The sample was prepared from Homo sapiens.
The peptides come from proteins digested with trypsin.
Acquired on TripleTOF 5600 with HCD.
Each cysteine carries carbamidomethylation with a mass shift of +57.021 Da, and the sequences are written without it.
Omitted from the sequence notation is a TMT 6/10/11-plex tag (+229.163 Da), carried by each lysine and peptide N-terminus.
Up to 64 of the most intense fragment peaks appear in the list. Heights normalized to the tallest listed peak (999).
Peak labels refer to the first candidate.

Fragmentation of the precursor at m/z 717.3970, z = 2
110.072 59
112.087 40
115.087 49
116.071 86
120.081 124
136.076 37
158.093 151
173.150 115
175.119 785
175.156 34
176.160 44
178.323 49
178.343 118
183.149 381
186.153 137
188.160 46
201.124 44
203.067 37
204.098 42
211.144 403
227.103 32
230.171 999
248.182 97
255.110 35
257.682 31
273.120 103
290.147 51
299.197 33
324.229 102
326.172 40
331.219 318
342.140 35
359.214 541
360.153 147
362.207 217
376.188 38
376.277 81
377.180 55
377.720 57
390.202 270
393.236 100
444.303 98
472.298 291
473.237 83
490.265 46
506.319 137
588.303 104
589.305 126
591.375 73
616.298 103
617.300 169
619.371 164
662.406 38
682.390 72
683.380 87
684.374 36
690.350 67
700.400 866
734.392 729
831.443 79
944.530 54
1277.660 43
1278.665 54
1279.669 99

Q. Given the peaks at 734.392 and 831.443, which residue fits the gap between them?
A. The separation is 97.051, consistent with proline (P) at residue mass 97.053.

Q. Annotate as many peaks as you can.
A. 112.087 -> imm(R-17); 120.081 -> imm(F); 158.093 -> y1-17; 175.119 -> y1; 183.149 -> internal PI-28; 201.124 -> internal IS; 203.067 -> internal SD; 211.144 -> internal PI; 230.171 -> tag ion; 273.120 -> y2-17; 290.147 -> y2; 324.229 -> internal PII; 326.172 -> internal DPI; 331.219 -> a1; 359.214 -> b1; 360.153 -> y3-17; 376.188 -> internal LFD; 377.180 -> y3; 444.303 -> a2; 472.298 -> b2; 473.237 -> y4-17; 490.265 -> y4; 591.375 -> a3; 619.371 -> b3; 682.390 -> y6-18; 683.380 -> y6-17; 700.400 -> y6; 734.392 -> b4; 831.443 -> b5; 944.530 -> b6

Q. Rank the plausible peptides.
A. ELFDPIISDR [near certain]

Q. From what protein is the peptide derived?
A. Creatine kinase M-type (CKM, P06732), residues 87 to 96.

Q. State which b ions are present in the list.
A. b1, b2, b3, b4, b5 and b6.